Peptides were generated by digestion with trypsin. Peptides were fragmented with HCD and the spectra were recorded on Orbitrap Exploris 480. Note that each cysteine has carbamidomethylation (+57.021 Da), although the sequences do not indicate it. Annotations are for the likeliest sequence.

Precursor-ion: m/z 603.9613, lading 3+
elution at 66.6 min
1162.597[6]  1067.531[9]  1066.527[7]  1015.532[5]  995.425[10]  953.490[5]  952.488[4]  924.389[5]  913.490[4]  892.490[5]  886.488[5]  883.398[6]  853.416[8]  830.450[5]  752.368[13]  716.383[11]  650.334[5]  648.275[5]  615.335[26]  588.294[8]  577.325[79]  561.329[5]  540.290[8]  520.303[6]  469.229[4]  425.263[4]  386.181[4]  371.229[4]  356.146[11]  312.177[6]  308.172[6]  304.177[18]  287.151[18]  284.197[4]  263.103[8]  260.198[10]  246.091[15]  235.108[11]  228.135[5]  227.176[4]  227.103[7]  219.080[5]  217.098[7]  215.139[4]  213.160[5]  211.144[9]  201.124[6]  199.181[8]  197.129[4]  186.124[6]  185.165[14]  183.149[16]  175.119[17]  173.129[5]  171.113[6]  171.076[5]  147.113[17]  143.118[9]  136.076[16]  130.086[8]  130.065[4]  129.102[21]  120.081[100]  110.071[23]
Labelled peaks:
147.113: y1 +K
260.198: y2 +L
615.335: y5 +PEE
308.172: y5^2+
716.383: y6 +T
886.488: y8 +AV
1015.532: y9 +E
1162.597: y10 +F
650.334: y11^2+ +H
263.103: b2 +FD
648.275: b5 +FTH
924.389: b7 +FE
995.425: b8 +A
129.102: y1-H2O
130.086: y1-NH3
371.229: y3-H2O
235.108: a2
356.146: internal PEE
386.181: internal FTH
469.229: internal PEEL
110.071: imm H
120.081: imm F
Plausible peptides:
#1 FDFTHFEAVTPEELK, probability 99%
Formula: C85H120N18O26 | Mass error: -0.0 ppm | Intensity explained: 43% | Backbone bonds with an ion: 10 of 14 | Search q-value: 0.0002 | Precursor neutral mass: 1808.862 Da